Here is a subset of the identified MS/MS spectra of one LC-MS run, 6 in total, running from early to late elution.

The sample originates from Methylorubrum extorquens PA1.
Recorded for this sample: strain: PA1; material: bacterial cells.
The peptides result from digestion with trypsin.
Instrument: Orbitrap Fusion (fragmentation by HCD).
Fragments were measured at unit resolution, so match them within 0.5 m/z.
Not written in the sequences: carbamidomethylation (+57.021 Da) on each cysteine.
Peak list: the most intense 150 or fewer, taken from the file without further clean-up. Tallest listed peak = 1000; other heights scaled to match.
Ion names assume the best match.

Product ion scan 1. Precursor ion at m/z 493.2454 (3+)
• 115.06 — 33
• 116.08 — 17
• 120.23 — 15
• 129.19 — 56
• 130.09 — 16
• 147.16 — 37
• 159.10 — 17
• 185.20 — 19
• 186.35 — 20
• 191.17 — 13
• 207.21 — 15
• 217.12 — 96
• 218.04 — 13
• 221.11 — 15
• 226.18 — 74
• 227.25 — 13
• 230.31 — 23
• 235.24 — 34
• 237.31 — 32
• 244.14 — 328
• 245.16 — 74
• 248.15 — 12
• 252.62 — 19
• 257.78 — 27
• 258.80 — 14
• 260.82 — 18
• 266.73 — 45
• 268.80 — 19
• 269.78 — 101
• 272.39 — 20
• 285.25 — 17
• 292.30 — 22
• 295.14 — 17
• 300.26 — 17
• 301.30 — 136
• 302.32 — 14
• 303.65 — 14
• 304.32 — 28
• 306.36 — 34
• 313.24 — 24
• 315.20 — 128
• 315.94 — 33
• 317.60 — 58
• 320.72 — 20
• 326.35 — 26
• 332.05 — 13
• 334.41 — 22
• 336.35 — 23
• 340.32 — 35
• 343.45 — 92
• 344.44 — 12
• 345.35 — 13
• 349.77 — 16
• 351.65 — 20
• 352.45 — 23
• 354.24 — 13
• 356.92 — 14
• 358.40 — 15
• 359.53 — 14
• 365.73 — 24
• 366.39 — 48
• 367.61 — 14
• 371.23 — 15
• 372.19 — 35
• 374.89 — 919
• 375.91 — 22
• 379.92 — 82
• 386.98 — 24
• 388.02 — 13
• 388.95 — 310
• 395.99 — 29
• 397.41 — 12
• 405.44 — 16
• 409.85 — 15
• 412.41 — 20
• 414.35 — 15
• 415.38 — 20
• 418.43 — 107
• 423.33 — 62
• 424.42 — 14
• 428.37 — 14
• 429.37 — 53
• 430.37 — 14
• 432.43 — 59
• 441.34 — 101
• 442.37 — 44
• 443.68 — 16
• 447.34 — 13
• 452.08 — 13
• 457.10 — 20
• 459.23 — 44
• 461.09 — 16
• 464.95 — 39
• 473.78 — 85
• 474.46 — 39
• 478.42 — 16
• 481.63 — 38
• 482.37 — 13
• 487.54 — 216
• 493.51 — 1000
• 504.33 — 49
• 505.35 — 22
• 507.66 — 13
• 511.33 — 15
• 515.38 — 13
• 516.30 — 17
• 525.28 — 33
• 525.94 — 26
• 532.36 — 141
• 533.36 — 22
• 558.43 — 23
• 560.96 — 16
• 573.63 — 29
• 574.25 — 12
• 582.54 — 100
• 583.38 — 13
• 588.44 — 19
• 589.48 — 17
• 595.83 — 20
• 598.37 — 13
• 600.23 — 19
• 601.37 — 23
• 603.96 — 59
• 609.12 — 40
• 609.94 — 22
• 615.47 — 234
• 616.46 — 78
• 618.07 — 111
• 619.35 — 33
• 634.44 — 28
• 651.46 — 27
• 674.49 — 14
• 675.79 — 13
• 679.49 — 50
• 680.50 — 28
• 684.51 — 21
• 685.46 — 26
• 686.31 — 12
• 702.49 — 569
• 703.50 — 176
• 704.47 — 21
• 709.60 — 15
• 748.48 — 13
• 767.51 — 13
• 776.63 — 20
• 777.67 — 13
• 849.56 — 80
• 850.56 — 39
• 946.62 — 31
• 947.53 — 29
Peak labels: y1 +K 147.16; y2 +P 244.14; y4 +NA 429.37; y5 +E 558.43; y6 +G 615.47; y7 +S 702.49; y8 +F 849.56; y9 +P 946.62; y9^2 473.78; y12^3 +KSC 441.34; b4 532.36; b6^2 +PF 388.95; b10^2 582.54; b11^2 +A 618.07; y2-18 226.18; b6-18^2 379.92; y3 or b5^2 315.20; parent-18^3 487.54; y4 iso1 430.37; b4 iso1 533.36; y6 iso1 616.46; y7 iso1 703.50; y8 iso1 850.56
Peptide candidates:
- RKSCPFSGENAPK (very high)
Calculated monoisotopic mass: 1476.7143 Da
Cleavages seen: 10 of 12

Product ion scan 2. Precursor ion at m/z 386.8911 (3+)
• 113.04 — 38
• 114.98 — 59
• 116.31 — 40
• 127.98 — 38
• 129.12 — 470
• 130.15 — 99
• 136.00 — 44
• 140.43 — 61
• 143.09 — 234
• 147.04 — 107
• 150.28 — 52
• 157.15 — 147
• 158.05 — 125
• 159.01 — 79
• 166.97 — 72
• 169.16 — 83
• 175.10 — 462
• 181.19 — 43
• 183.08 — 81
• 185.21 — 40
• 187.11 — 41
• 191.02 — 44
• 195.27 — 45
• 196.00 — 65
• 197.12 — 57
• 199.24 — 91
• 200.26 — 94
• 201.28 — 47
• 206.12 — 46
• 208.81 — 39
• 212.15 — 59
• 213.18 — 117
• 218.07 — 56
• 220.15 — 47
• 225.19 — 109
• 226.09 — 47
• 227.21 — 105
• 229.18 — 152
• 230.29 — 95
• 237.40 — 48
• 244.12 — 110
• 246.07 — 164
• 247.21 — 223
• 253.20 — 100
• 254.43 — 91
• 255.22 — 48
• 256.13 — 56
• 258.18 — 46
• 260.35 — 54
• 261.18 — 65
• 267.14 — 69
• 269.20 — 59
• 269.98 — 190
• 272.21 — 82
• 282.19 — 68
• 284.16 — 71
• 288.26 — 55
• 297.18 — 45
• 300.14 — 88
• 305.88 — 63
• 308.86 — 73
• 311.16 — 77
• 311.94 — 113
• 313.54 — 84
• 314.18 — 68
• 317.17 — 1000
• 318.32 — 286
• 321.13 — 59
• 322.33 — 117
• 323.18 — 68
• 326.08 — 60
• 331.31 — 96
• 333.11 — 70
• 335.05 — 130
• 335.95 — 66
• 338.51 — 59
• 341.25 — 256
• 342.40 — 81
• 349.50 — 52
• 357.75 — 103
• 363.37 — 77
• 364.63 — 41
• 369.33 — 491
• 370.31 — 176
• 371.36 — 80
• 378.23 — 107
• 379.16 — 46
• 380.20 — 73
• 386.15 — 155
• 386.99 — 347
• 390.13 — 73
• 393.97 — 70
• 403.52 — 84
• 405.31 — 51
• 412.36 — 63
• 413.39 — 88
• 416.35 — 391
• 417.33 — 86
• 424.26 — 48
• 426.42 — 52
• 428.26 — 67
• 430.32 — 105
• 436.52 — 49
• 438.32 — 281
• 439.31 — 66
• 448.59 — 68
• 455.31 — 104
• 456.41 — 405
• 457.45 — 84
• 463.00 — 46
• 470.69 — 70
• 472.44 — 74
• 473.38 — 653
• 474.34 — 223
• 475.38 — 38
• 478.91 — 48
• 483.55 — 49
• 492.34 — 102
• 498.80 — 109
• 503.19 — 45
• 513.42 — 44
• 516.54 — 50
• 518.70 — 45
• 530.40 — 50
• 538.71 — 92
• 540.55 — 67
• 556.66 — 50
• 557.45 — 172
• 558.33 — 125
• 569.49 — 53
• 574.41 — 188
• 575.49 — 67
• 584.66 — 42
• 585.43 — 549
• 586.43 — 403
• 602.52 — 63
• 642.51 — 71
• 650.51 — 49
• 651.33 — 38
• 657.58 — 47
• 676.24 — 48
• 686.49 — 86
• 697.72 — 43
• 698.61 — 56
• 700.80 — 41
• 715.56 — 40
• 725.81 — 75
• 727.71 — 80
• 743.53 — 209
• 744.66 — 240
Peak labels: y1 +R 175.10; y3 +AA 317.17; y4 +V 416.35; y5 +G 473.38; y6 +T 574.41; b3 +RLV 369.33; b4 +S 456.41; b5 +E 585.43; b6 +T 686.49; b7 +G 743.53; y1-18 157.15; b2-17 253.20; b4-18 438.32; a1 129.12; b3 iso1 370.31; y4 iso1 417.33; y5 iso1 474.34; y6 iso1 575.49
Peptide candidates:
- RLVSETGVAAR (very high)
Calculated monoisotopic mass: 1157.6517 Da
Cleavages seen: 7 of 10

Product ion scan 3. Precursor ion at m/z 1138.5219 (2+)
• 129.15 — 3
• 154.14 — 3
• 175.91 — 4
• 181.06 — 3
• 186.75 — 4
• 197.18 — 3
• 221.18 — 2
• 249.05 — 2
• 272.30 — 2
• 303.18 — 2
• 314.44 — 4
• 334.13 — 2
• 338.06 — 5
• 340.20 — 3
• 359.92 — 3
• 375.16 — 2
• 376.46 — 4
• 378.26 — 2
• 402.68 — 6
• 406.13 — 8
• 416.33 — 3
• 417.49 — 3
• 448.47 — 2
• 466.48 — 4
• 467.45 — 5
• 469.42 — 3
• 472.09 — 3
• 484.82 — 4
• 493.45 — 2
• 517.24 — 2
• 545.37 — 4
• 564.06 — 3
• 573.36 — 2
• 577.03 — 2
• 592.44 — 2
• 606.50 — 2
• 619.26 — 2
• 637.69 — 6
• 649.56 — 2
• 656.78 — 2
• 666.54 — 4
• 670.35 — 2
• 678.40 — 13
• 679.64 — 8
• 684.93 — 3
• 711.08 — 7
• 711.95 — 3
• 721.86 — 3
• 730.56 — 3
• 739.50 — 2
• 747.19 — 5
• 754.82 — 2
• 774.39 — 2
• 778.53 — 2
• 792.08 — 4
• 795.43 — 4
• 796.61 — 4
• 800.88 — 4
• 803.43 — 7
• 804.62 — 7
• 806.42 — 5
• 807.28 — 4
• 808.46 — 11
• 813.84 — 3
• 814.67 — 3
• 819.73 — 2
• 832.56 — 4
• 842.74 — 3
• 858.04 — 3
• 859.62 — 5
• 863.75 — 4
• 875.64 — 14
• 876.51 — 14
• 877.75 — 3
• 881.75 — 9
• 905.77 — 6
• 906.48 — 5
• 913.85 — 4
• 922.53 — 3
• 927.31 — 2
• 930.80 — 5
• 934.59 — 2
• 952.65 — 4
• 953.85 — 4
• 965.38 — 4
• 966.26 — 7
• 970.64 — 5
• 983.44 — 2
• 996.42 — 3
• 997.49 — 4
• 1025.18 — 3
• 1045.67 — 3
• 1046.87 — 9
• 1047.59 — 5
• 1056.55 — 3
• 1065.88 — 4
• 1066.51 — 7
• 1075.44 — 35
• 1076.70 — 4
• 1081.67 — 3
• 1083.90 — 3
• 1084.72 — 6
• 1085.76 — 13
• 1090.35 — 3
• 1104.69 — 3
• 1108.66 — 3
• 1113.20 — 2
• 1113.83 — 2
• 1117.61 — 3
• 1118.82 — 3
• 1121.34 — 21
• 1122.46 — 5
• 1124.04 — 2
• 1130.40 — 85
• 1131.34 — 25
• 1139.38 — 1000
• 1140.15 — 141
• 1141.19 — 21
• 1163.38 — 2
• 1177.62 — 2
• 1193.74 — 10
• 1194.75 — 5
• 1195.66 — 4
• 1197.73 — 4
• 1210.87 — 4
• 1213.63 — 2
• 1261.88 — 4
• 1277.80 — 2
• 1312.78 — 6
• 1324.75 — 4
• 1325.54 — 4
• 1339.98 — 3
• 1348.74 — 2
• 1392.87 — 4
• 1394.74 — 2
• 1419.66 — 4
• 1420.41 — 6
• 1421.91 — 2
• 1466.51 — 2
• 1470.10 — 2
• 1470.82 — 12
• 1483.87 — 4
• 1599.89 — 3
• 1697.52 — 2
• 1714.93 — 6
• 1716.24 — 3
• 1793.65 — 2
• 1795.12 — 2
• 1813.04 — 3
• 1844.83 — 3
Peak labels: y2 +RK 303.18; y3 +Y 466.48; y5 +AE 666.54; y7 +SQ 881.75; y8 +A 952.65; y9 +E 1081.67; b6 678.40; b9 +EGT 965.38; b10 +T 1066.51; b12 +EE 1324.75; y1-18 129.15; y8-18 934.59; y10-17 1193.74; y12-18 1394.74; b4-18 416.33; b5-18 545.37; b11-18 1177.62; a4 406.13; parent-17^2 1130.40; y10-17 iso1 1194.75
Peptide candidates:
- GKTFEDEGTTEEASQAEYRK (very high)
Calculated monoisotopic mass: 2275.0240 Da
Cleavages seen: 9 of 19

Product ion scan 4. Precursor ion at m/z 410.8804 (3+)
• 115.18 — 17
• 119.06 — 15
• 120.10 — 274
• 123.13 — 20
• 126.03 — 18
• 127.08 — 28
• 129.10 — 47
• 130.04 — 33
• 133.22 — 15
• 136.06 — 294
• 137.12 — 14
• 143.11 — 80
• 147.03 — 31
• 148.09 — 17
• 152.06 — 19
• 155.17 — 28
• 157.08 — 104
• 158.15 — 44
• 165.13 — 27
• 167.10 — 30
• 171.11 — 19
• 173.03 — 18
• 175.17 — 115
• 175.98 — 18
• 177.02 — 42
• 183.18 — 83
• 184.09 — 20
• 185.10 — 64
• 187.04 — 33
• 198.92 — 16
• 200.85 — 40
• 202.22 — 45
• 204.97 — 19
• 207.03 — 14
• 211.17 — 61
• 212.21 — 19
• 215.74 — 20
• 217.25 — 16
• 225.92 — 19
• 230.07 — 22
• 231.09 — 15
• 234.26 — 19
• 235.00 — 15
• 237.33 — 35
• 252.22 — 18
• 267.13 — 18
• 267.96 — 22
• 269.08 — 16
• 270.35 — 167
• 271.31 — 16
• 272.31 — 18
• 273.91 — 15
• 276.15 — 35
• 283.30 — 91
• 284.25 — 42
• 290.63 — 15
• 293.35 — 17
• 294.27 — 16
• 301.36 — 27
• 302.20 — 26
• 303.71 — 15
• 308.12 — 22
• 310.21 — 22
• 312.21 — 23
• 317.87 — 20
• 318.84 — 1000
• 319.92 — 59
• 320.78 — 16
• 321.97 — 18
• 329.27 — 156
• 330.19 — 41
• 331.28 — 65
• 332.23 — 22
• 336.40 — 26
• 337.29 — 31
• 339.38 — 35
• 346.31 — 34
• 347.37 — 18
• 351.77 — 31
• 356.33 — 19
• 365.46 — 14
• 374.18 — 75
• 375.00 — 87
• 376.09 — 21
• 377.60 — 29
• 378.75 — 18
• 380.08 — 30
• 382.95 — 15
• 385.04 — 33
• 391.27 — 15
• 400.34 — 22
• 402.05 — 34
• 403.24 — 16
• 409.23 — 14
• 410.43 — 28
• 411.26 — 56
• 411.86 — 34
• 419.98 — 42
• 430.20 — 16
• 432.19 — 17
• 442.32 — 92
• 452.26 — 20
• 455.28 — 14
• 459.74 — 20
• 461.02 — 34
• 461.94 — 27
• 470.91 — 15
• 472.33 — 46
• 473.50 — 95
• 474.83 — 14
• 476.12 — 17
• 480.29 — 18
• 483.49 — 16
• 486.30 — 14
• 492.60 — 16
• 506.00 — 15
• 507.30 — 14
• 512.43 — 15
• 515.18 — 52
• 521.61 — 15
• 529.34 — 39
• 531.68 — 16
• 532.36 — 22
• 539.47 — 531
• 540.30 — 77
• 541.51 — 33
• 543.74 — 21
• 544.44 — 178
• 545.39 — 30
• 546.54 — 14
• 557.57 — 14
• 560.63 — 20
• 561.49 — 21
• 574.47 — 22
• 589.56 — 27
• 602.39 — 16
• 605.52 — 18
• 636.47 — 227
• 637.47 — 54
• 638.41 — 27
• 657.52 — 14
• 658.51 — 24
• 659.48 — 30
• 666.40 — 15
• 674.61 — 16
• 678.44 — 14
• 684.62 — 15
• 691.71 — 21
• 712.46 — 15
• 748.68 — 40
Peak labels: y1 +R 175.17; y4 +VAK 473.50; y5 +A 544.44; y7^2 +GF 375.00; y1-18 157.08; a2 283.30; immonium F 120.10; immonium Y 136.06; y5 iso1 545.39
Peptide candidates:
- YFGDGFAVAKR (very high)
Calculated monoisotopic mass: 1229.6193 Da
Cleavages seen: 4 of 10

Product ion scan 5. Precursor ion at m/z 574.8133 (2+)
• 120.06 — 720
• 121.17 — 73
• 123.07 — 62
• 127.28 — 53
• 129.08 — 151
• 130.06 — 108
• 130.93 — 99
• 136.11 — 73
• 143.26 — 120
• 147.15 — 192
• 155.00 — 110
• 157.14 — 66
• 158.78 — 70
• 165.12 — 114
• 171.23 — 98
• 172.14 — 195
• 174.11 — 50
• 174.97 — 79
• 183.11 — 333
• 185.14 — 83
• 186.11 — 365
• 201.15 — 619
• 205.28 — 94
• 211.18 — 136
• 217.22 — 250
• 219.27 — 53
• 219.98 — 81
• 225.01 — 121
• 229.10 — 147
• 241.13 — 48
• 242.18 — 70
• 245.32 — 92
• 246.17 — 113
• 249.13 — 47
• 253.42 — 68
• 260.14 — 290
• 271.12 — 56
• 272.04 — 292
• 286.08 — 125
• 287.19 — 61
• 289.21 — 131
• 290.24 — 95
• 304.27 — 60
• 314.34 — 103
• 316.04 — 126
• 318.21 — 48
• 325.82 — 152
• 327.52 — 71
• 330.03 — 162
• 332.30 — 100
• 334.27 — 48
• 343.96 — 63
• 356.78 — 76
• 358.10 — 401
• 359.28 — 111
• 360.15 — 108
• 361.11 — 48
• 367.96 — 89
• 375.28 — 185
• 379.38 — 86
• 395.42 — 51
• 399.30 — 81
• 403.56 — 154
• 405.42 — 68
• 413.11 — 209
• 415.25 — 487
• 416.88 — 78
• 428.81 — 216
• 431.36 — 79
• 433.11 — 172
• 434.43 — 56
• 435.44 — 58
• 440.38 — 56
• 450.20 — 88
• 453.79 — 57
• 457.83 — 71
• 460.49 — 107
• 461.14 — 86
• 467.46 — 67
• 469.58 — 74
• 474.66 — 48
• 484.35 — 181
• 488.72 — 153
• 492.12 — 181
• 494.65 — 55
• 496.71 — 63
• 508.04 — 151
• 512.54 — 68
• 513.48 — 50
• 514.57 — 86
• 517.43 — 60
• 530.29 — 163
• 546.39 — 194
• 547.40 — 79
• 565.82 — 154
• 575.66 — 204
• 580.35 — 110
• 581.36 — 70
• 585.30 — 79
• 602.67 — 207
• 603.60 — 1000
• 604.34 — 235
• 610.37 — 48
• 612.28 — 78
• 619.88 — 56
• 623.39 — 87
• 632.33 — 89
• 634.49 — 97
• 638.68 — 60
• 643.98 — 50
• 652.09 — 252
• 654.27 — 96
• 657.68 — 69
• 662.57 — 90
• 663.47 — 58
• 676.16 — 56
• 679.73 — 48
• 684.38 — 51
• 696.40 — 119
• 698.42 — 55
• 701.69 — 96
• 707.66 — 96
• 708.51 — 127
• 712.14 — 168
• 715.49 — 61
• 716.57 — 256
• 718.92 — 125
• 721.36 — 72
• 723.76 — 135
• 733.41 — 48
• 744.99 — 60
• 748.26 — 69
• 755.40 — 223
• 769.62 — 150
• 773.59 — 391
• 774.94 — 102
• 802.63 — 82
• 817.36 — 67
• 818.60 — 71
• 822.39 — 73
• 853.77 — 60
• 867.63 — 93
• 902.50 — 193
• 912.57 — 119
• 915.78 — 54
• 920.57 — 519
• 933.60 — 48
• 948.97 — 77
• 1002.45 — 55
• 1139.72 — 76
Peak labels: y1 +K 147.15; y2 +L 260.14; y3 +D 375.28; y5 +DL 603.60; y6 +I 716.57; y7 +G 773.59; y8 +F 920.57; b2 +EV 229.10; b4 +FG 433.11; b5 +I 546.39; y1-18 129.08; y5-18 585.30; y6-18 698.42; b2-18 211.18; b3-18 358.10; b4-18 415.25; a2 201.15; parent-18^2 565.82; immonium F 120.06; b3-18 iso1 359.28; b5 iso1 547.40
Peptide candidates:
- EVFGIDLDLK (very high)
Calculated monoisotopic mass: 1147.6125 Da
Cleavages seen: 7 of 9

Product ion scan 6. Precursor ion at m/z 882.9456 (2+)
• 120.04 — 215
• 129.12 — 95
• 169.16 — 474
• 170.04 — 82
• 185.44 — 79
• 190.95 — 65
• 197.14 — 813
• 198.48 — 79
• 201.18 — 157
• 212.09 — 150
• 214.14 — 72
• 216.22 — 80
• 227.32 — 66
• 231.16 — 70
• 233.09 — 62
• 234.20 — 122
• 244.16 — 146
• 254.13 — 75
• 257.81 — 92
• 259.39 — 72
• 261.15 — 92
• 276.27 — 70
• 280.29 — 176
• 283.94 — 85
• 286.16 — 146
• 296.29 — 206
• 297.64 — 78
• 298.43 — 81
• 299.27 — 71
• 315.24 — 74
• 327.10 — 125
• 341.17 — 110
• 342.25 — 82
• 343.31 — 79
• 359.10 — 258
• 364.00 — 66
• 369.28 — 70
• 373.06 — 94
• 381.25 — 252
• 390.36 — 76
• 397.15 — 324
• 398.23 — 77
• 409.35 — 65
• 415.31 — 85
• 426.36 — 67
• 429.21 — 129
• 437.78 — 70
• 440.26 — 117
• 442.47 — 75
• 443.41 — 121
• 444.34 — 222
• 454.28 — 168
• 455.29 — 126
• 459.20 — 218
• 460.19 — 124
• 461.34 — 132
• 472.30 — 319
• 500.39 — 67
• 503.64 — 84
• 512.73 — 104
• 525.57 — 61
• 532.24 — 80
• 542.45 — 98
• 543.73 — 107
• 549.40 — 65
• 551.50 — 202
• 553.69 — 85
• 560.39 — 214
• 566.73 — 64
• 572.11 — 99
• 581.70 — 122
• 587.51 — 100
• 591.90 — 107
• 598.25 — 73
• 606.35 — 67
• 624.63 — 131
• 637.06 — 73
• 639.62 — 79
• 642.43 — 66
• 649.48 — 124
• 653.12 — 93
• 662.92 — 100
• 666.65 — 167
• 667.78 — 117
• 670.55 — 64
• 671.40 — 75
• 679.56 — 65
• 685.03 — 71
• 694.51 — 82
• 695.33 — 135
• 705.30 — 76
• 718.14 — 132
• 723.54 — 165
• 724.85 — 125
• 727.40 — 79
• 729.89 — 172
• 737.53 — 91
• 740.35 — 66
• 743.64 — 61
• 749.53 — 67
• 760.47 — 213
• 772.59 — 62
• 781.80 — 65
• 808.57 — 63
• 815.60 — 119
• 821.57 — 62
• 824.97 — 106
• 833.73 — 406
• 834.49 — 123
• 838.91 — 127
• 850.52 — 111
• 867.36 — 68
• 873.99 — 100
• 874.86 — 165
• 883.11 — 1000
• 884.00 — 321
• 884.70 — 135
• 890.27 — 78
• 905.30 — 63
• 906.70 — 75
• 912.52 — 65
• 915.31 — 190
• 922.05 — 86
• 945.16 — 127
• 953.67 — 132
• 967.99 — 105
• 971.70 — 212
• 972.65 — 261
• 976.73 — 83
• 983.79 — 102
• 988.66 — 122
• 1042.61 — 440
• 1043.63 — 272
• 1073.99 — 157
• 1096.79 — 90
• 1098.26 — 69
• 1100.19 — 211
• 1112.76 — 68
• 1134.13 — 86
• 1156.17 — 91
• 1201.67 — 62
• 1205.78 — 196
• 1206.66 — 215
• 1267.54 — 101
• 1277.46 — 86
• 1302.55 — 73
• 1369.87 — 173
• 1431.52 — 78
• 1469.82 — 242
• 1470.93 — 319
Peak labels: y2 +SK 234.20; y3 +F 381.25; y5 +GL 551.50; y7 +AD 737.53; y9 +SF 971.70; y10 +A 1042.61; y11 +Y 1205.78; y13 +TY 1469.82; y15^2 +PV 833.73; b2 +VP 197.14; b3 +V 296.29; b4 +T 397.15; b5 +Y 560.39; b6 +Y 723.54; b5-18 542.45; a2 169.16; a4 369.28; parent-18^2 873.99; immonium F 120.04; b4 iso1 398.23; y10 iso1 1043.63
Peptide candidates:
- VPVTYYASFADGLFSK (very high)
Calculated monoisotopic mass: 1763.8770 Da
Cleavages seen: 11 of 15